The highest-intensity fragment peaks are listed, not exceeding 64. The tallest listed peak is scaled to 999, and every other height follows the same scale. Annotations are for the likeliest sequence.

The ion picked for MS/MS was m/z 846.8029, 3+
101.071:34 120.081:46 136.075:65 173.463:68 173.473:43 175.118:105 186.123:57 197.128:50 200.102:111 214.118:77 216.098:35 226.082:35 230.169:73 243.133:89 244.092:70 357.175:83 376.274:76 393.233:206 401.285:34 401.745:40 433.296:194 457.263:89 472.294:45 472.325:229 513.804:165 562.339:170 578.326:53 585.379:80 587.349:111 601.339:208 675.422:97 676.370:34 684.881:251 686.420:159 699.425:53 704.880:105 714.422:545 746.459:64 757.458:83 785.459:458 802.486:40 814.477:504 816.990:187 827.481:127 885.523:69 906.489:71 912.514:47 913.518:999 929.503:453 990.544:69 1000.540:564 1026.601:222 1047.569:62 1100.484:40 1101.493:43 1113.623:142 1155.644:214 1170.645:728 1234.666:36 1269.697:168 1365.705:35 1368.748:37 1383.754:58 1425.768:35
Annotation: 175.118 is y1 +R; 401.285 is y3 +LI; 472.325 is y4 +A; 587.349 is y5 +D; 686.420 is y6 +V; 757.458 is y7 +A; 814.477 is y8 +G; 929.503 is y9 +D; 1000.540 is y10 +A; 1113.623 is y11 +L; 1170.645 is y12 +G; 1383.754 is y14 +NV; 472.294 is b2 +[+229.1629]-LE; 601.339 is b3 +E; 714.422 is b4 +I; 785.459 is b5 +A; 913.518 is b6 +Q; 1026.601 is b7 +L; 1155.644 is b8 +E; 1269.697 is b9 +N; 1368.748 is b10 +V; 1425.768 is b11 +G; 885.523 is a6; 186.123 is int(NV-CO); 200.102 is int(AQ); 214.118 is int(NV); 216.098 is int(EN-CO); 226.082 is int(EN-H2O); 243.133 is int(EI); 244.092 is int(EN); 357.175 is int(LEN); 101.071 is imm Q; 230.169 is intact tag
Putative IDs:
#1 [+229.1629]-LEEIAQLENVGLADGAVDALIR, probability 0.99
Modifications: a TMT 6/10/11-plex tag on the N-terminus; Monoisotopic mass: 2537.3904 Da; Matched intensity: 72%; Cleavages seen: 19 of 21; Order taken from the database: L1-E2

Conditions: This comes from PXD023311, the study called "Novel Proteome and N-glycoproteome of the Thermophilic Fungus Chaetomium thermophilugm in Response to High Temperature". The sample material stems from Thermochaetoides thermophila. Experimental condition: strain: CGMCC 3.17990; material: mycelium; medium: CCM medium; time: 3 days growth; temperature: 30, 50 and 55 °C mixed in one TMT set; fraction: 15. Digestion enzyme: trypsin. Which instrument and fragmentation? Q Exactive Plus and HCD.